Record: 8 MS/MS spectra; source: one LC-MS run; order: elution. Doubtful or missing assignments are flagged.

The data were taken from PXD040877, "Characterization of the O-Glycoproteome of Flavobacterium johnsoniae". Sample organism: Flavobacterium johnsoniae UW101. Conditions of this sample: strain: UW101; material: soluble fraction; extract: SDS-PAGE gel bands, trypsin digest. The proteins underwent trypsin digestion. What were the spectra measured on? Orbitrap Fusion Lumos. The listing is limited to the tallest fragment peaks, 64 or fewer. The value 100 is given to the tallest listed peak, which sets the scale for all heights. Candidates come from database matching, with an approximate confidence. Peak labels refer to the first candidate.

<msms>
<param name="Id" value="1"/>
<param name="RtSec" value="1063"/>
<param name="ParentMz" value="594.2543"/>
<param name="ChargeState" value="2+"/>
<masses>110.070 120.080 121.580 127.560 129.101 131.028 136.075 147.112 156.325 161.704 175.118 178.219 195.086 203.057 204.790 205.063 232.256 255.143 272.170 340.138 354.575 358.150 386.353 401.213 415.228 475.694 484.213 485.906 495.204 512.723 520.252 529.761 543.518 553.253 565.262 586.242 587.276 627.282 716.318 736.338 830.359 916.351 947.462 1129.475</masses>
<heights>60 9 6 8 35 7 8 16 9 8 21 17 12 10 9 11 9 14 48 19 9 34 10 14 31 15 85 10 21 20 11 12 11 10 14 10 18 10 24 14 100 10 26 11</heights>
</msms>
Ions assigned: 175.12 -> y1 +R | 272.17 -> y2 +P | 415.23 -> y3 +E[Methyl] | 587.28 -> y5 +GD | 716.32 -> y6 +E | 830.36 -> y7 +N | 484.21 -> y8++ +H | 512.72 -> y9++ +G | 358.15 -> b3 +YGH | 255.14 -> y2-NH3 | 475.69 -> y8-NH3++ | 340.14 -> b3-H2O | 195.09 -> int. GH | 110.07 -> H immonium | 136.08 -> Y immonium
Rank 1: YGHNEGDE[Methyl]PR (moderate) or YGHNEGD[Methyl]EPR (very weak)

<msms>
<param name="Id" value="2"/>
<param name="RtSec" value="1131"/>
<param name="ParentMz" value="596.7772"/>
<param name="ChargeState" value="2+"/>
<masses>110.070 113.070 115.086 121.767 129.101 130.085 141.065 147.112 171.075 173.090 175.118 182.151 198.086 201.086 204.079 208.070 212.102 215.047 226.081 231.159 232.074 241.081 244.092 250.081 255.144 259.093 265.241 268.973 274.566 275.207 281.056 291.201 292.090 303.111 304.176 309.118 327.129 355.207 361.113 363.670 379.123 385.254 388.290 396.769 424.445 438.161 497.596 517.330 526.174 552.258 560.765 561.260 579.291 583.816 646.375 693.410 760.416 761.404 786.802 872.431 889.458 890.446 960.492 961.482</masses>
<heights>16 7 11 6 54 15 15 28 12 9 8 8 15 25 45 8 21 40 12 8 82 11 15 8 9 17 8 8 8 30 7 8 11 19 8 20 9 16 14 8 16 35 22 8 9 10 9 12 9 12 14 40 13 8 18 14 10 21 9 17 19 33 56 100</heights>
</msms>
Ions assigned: 147.11 -> y1 +K | 275.21 -> y2 +K | 388.29 -> y3 +L | 517.33 -> y4 +E | 646.38 -> y5 +E | 761.40 -> y6 +N[Deamidated] | 890.45 -> y7 +E | 961.48 -> y8 +A | 561.26 -> y9++ +C[Carbamidomethyl] | 232.07 -> b2 +AC[Carbamidomethyl] | 303.11 -> b3 +A | 129.10 -> y1-H2O | 130.09 -> y1-NH3 | 872.43 -> y7-H2O | 552.26 -> y9-H2O++ | 204.08 -> a2 | 173.09 -> int. AE-CO | 201.09 -> int. AE | 241.08 -> int. EE-H2O | 259.09 -> int. EE | 361.11 -> int. C[Carbamidomethyl]AE
Rank 1: AC[Carbamidomethyl]AEN[Deamidated]EELKK (very strong)

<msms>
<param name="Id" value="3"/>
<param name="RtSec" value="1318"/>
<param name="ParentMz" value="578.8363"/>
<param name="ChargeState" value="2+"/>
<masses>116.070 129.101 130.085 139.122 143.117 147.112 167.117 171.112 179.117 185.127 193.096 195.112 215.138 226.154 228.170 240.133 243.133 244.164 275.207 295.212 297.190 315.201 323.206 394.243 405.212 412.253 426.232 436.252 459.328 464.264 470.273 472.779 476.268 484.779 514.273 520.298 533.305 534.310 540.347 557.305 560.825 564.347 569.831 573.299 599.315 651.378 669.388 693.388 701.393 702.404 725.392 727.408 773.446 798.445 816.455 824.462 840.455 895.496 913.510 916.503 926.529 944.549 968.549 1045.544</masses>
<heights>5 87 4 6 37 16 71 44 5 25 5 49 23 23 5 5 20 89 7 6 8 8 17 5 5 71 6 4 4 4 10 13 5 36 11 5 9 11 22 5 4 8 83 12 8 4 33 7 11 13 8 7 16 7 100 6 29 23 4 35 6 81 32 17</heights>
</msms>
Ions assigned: 147.11 -> y1 +K | 244.16 -> y2 +P | 315.20 -> y3 +A | 412.25 -> y4 +P | 540.35 -> y5 +K | 669.39 -> y6 +E | 816.46 -> y7 +F | 944.55 -> y8 +K | 472.78 -> y8++ | 913.51 -> b8 | 129.10 -> y1-H2O | 130.09 -> y1-NH3 | 226.15 -> y2-H2O | 297.19 -> y3-H2O | 394.24 -> y4-H2O | 651.38 -> y6-H2O | 798.45 -> y7-H2O | 464.26 -> y8-NH3++ | 195.11 -> b2-H2O | 323.21 -> b3-H2O | 470.27 -> b4-H2O | 599.32 -> b5-H2O | 727.41 -> b6-H2O | 824.46 -> b7-H2O | 895.50 -> b8-H2O | 185.13 -> a2 | 569.83 -> precursor-H2O++ | 228.17 -> int. VK | 405.21 -> int. KFE | 426.23 -> int. EKPA | 533.31 -> int. KFEK
Rank 1: [Acetyl]-AVKFEKPAPK (strong)

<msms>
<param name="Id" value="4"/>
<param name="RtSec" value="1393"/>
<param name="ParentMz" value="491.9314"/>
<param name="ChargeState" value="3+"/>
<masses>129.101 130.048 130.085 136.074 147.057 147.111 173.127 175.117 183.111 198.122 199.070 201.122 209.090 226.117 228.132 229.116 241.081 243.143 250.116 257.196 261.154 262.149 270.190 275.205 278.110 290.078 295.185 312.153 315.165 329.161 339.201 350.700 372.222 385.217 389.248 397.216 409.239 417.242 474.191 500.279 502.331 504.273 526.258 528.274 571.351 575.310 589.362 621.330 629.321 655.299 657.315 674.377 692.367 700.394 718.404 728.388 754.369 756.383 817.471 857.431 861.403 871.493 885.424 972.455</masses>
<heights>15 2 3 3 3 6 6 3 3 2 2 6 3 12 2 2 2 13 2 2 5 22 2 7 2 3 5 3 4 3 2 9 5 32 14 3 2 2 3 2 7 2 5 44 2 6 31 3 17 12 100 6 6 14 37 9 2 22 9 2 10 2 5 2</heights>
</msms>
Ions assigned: 147.11 -> y1 +K | 275.21 -> y2 +K | 389.25 -> y3 +N | 502.33 -> y4 +I | 589.36 -> y5 +S | 295.19 -> y5++ | 718.40 -> y6 +E | 817.47 -> y7 +V | 409.24 -> y7++ | 270.19 -> b2 +RI | 385.22 -> b3 +D | 528.27 -> b4 +E[Methyl] | 657.32 -> b5 +E | 329.16 -> b5++ | 756.38 -> b6 +V | 885.42 -> b7 +E | 972.46 -> b8 +S | 129.10 -> y1-H2O | 130.09 -> y1-NH3 | 257.20 -> y2-H2O | 372.22 -> y3-NH3 | 571.35 -> y5-H2O | 700.39 -> y6-H2O | 350.70 -> y6-H2O++ | 500.28 -> a4 | 629.32 -> a5 | 728.39 -> a6 | 857.43 -> a7 | 173.13 -> int. SI-CO | 183.11 -> int. SI-H2O | 201.12 -> int. SI | 228.13 -> int. IN | 229.12 -> int. ID | 243.14 -> int. NK | 315.17 -> int. SIN
Rank 1: RIDE[Methyl]EVESINKK (strong)

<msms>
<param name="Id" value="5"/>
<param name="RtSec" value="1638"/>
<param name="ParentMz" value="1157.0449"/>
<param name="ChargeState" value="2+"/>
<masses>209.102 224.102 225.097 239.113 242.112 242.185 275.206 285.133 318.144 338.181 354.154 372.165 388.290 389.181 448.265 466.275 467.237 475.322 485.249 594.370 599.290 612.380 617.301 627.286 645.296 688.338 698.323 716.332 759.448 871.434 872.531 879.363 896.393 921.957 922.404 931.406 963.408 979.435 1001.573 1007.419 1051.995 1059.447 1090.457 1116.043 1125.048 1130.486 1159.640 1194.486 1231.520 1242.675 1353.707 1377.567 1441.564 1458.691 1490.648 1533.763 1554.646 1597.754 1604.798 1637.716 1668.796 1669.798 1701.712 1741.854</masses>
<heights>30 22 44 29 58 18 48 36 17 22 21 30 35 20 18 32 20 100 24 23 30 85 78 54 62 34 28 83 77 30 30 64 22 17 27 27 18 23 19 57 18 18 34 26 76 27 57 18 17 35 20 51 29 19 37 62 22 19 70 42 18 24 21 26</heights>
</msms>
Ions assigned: 275.21 -> y2 +KK | 388.29 -> y3 +L | 475.32 -> y4 +S | 612.38 -> y5 +H | 759.45 -> y6 +F | 872.53 -> y7 +I | 1001.57 -> y8 +E | 1159.64 -> y10 +GT | 1597.75 -> y13 +M[Dioxidation]QM[Oxidation] | 1668.80 -> y14 +A | 645.30 -> b6 | 716.33 -> b7 +A | 879.36 -> b8 +M[Dioxidation] | 1007.42 -> b9 +Q | 1441.56 -> b13 | 1554.65 -> b14 +I | 1701.71 -> b15 +F | 963.41 -> b17++ +HS | 594.37 -> y5-H2O | 1242.68 -> y11-CH4SO | 1533.76 -> y13-CH4SO | 1604.80 -> y14-CH4SO | 1741.85 -> y15-CH4SO | 242.11 -> b3-H2O | 389.18 -> b4-H2O | 627.29 -> b6-H2O | 698.32 -> b7-H2O | 1090.46 -> b10-CH4SO | 1377.57 -> b13-CH4SO | 1490.65 -> b14-CH4SO | 1637.72 -> b15-CH4SO | 617.30 -> a6 | 688.34 -> a7 | 1125.05 -> precursor-CH4SO++ | 209.10 -> int. HA | 225.10 -> int. HS | 239.11 -> int. TH | 242.19 -> int. LK | 285.13 -> int. FH | 338.18 -> int. HSL | 354.15 -> int. FHS-H2O | 372.17 -> int. FHS | 466.28 -> int. HSLK | 485.25 -> int. IFHS | 1669.80 -> y14 13C
Rank 1: ATSFTHAM[Dioxidation]QM[Oxidation]GTEIFHSLKK (strong)

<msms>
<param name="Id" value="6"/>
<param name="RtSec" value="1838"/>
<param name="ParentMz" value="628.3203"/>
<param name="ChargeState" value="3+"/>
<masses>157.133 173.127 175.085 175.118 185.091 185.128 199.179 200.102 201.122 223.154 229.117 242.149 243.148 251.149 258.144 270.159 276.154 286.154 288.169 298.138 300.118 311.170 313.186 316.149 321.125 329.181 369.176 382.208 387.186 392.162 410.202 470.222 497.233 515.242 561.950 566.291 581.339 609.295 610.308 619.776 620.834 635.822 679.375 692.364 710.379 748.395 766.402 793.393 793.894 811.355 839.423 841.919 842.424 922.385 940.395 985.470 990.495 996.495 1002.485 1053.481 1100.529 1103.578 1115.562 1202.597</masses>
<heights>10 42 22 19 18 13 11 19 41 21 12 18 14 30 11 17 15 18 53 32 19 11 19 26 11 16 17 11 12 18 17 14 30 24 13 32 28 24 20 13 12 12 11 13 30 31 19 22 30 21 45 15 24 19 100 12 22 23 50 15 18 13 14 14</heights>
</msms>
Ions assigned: 276.15 -> y2 +EK | 1100.53 -> y8 | 635.82 -> y10++ +GI | 692.36 -> y11++ +L | 793.39 -> y13++ +SD | 841.92 -> y14++ +P | 201.12 -> b2 +IS | 258.14 -> y2-H2O | 173.13 -> a2 | 793.89 -> y13++ 13C | 842.42 -> y14++ 13C
Rank 1: ISPSDLGIW[Oxidation]KDEHIEK (very weak)

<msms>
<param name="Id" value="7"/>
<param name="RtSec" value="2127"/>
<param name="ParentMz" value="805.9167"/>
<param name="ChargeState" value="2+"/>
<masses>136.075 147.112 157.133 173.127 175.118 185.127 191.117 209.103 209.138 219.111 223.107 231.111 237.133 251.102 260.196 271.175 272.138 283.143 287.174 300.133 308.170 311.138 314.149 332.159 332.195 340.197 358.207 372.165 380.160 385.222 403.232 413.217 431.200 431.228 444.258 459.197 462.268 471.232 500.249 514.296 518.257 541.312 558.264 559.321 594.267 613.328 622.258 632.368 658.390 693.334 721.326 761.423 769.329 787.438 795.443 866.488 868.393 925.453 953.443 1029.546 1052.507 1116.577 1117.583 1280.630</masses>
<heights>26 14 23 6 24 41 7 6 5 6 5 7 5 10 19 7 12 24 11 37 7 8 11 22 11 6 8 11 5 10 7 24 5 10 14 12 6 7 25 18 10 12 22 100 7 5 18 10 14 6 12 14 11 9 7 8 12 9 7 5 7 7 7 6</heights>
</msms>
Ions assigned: 147.11 -> y1 +K | 260.20 -> y2 +I | 462.27 -> y3 +W[Oxidation] | 559.32 -> y4 +P | 658.39 -> y5 +V | 795.44 -> y6 +H | 866.49 -> y7 +A | 1029.55 -> y8 +Y | 1116.58 -> y9 +S | 185.13 -> b2 +LA | 332.20 -> b3 +F | 953.44 -> b8 | 1052.51 -> b9 +V | 444.26 -> y3-H2O | 541.31 -> y4-H2O | 157.13 -> a2 | 925.45 -> a8 | 308.17 -> int. AHV | 372.17 -> int. YAH | 413.22 -> int. PW[Oxidation]I | 459.20 -> int. SYAH | 471.23 -> int. YAHV | 136.08 -> Y immonium | 1117.58 -> y9 13C
Rank 1: LAFYSYAHVPW[Oxidation]IK (moderate)

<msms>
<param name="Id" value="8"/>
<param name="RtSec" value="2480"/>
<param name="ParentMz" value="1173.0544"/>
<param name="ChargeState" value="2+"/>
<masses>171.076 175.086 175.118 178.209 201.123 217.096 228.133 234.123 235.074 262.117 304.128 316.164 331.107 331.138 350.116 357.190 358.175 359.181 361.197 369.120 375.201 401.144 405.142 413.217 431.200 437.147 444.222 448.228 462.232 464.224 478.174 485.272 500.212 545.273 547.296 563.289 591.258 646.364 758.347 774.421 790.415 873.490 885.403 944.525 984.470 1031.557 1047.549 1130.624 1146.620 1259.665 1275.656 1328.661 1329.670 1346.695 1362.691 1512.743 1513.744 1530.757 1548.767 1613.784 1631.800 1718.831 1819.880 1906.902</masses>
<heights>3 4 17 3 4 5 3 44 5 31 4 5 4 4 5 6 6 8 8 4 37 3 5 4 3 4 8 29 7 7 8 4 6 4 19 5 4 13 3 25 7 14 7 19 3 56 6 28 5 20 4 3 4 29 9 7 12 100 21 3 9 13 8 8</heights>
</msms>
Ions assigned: 175.12 -> y1 +R | 361.20 -> y2 +W | 448.23 -> y3 +S | 547.30 -> y4 +V | 646.36 -> y5 +V | 774.42 -> y6 +Q | 873.49 -> y7 +V | 944.53 -> y8 +A | 1031.56 -> y9 +S | 1130.62 -> y10 +V | 1259.67 -> y11 +E | 1346.70 -> y12 +S | 1548.77 -> y13 +W[Oxidation] | 262.12 -> b2 +NF | 375.20 -> b3 +L | 462.23 -> b4 +S | 431.20 -> y3-NH3 | 1329.67 -> y12-NH3 | 1530.76 -> y13-H2O | 1631.80 -> y14-CH4SO | 1718.83 -> y15-CH4SO | 1819.88 -> y16-CH4SO | 357.19 -> b3-H2O | 358.18 -> b3-NH3 | 444.22 -> b4-H2O | 545.27 -> b5-H2O | 234.12 -> a2 | 201.12 -> int. LS | 228.13 -> int. VQ | 235.07 -> int. SM[Oxidation] | 350.12 -> int. M[Oxidation]W[Oxidation] | 437.15 -> int. SM[Oxidation]W[Oxidation]
Rank 1: NFLSTSM[Oxidation]W[Oxidation]SEVSAVQVVSWR (moderate)